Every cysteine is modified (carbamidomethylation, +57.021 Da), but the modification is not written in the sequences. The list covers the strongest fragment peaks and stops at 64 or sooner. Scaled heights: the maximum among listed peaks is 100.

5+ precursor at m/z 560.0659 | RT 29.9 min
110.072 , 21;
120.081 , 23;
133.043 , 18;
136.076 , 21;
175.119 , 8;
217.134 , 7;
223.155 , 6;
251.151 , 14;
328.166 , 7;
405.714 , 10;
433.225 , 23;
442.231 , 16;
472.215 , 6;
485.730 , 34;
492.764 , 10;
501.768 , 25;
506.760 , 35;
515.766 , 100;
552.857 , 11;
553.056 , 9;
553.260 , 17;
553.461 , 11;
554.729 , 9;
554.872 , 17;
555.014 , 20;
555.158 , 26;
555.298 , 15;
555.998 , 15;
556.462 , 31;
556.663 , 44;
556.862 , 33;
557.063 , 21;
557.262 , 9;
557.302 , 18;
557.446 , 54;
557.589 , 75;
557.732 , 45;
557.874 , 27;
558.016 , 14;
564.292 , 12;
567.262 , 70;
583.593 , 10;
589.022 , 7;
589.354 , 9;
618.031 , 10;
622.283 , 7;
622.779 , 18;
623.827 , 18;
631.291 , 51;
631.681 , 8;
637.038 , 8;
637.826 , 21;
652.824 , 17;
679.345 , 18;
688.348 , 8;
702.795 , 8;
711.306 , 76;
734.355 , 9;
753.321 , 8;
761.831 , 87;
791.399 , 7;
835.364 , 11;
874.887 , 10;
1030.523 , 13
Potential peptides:
1) HLHIHSGTFPFTCQYCSYGATRR, firm, 99%
Calculated monoisotopic mass: 2795.2809 Da
Explained intensity: 62%
Bond coverage: 11 of 22
Species: Homo sapiens
Measured neutral mass: 2795.293 Da
Annotation: 515.766 -> b(9)^2, 761.831 -> y(12)^2, 711.306 -> y(11)^2, 567.262 -> y(9)^2, 631.291 -> y(10)^2, 556.663 -> p-17^5, 506.760 -> b(9)-18^2, 485.730 -> y(8)^2, 556.862 -> p-17^5+i, 556.462 -> p-18^5, 433.225 -> b(8)-18^2, 120.081 -> imm F, 637.826 -> b(11)^2, 110.072 -> imm H, 136.076 -> imm Y, 557.063 -> p-17^5+2i, 622.779 -> y(10)-17^2, 133.043 -> imm C(cam), 679.345 -> b(12)-18^2, 442.231 -> b(8)^2, 251.151 -> b(2), 1030.523 -> b(9), 564.292 -> b(10)^2, 835.364 -> y(13)^2, 874.887 -> y(14)-18^2, 405.714 -> y(7)^2, 557.262 -> p-17^5+3i, 688.348 -> b(12)^2, 175.119 -> y(1), 753.321 -> y(12)-17^2, 702.795 -> y(11)-17^2, 622.283 -> y(10)-18^2, 223.155 -> a(2)

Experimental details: Sample species: Homo sapiens. Conditions of this sample: strain: U2OS; material: cells; method: Q Exactive HF; fraction: F6. The enzyme used for digestion was trypsin. Precursors were fragmented using HCD.